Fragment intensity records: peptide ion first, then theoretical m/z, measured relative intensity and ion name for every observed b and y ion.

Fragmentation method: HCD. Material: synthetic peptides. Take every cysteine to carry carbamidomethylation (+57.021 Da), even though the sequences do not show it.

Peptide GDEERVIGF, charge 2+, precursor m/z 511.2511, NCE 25
166.086 46 y1+
173.056 12 b2+
223.108 86 y2+
302.098 3 b3+
336.192 10 y3+
343.659 3 b6++
400.201 2 b7++
425.227 3 y7++
428.712 3 b8++
435.260 1 y4+
587.242 8 b5+
591.361 9 y5+
686.310 33 b6+
720.404 17 y6+
799.394 100 b7+
849.446 18 y7+
856.416 35 b8+

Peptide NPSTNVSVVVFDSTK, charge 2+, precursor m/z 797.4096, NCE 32
147.113 11 y1+
212.103 49 b2+
248.160 11 y2+
299.135 9 b3+
335.193 31 y3+
400.183 12 b4+
450.219 27 y4+
514.226 9 b5+
597.288 57 y5+
613.294 12 b6+
696.356 51 y6+
700.326 2 b7+
740.388 13 y14++
795.425 51 y7+
799.394 3 b8+
894.493 26 y8+
898.463 3 b9+
981.525 100 y9+
1080.594 25 y10+
1194.636 27 y11+
1295.684 24 y12+
1382.716 15 y13+

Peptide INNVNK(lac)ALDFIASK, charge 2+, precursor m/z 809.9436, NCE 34
147.113 29 y1+
228.134 100 b2+
234.145 46 y2+
305.182 77 y3+
342.177 85 b3+
418.266 32 y4+
441.246 15 b4+
555.289 10 b5+
565.334 47 y5+
680.361 36 y6+
755.405 4 b6+
793.445 42 y7+
826.442 5 b7+
864.483 71 y8+
1064.599 37 y9+
1178.642 87 y10+
1277.710 22 y11+
1391.753 15 y12+

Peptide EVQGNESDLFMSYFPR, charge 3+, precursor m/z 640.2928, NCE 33
175.119 20 y1+
229.118 8 b2+
272.172 21 y2+
357.177 7 b3+
419.240 29 y3+
528.241 3 b5+
582.303 35 y4+
657.284 5 b6+
669.336 100 y5+
800.376 77 y6+
859.343 19 b8+
947.444 41 y7+
972.427 10 b9+
1060.528 4 y8+
1119.495 4 b10+
1175.555 3 y9+
1262.587 3 y10+

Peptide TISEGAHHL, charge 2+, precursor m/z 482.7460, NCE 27
215.139 25 b2+
269.161 4 y2+
302.171 3 b3+
375.680 11 y7++
406.220 3 y3+
417.199 2 b8++
432.222 4 y8++
534.278 11 y5+
663.321 6 y6+
750.353 100 y7+

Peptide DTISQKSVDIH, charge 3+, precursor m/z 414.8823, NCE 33
156.077 100 y1+
217.082 8 b2+
269.161 20 y2+
349.695 2 y6++
384.188 4 y3+
430.230 2 b8++
457.241 10 y8++
483.256 2 y4+
513.783 3 y9++
570.288 6 y5+
698.383 4 y6+

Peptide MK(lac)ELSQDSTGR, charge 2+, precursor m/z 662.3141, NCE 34
175.119 30 y1+
232.140 4 y2+
331.165 1 b5++
332.164 41 b2+
333.188 4 y3+
420.220 29 y4+
461.206 38 b3+
535.247 12 y5+
574.291 4 b4+
596.794 3 y10++
663.306 40 y6+
750.338 63 y7+
863.422 56 y8+
991.440 4 b8+
992.464 100 y9+
1192.580 11 y10+

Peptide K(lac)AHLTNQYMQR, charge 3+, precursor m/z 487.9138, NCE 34
175.119 100 y1+
299.144 1 y4++
303.178 41 y2+
312.179 3 b5++
369.201 15 b6++
409.219 40 b3+
433.230 3 b7++
434.218 82 y3+
522.303 15 b4+
597.281 49 y4+
623.351 13 b5+
725.340 6 y5+
737.394 11 b6+
839.383 3 y6+
865.453 11 b7+

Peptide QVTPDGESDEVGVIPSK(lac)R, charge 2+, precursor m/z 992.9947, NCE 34
175.119 25 y1+
228.134 13 b2+
329.182 19 b3+
559.320 100 y4+
672.404 21 y5+
828.494 29 y7+
927.562 16 y8+
1056.605 19 y9+
1258.664 18 y11+
1656.807 35 y15+

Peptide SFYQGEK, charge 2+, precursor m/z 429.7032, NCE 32
147.113 14 y1+
235.108 15 b2+
276.155 5 y2+
312.653 2 y5++
333.177 46 y3+
386.187 2 y6++
461.235 15 y4+
624.299 100 y5+
771.367 7 y6+